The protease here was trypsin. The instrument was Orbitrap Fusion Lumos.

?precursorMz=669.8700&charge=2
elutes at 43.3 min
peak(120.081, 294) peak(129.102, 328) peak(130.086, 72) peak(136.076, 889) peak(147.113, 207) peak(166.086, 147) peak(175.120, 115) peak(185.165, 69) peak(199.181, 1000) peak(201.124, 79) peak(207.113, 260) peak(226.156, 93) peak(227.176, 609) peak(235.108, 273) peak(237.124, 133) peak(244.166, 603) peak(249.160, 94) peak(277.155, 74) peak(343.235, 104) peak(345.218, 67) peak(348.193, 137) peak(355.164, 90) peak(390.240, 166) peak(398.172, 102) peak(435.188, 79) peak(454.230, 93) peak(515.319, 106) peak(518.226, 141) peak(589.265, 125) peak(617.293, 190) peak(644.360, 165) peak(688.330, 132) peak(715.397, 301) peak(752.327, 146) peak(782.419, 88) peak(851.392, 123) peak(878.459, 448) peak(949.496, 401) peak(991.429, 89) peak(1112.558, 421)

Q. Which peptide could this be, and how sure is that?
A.
1. LLYAYAEATVPK (99%)

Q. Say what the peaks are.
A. {"147.11": "y1", "244.17": "y2", "343.24": "y3", "515.32": "y5", "644.36": "y6", "715.40": "y7", "878.46": "y8", "949.50": "y9", "1112.56": "y10", "227.18": "b2", "390.24": "b3", "129.10": "y1-H2O", "130.09": "y1-NH3", "226.16": "y2-H2O", "199.18": "a2", "201.12": "int. TV", "207.11": "int. YA-CO", "235.11": "int. YA", "249.16": "int. LY-CO", "277.16": "int. LY", "348.19": "int. LYA", "398.17": "int. YAY", "435.19": "int. AYAE", "136.08": "immonium Y"}

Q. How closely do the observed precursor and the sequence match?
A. Calculation gives m/z 669.8688, hence an error of +1.7 ppm.

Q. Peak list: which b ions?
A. b2 and b3.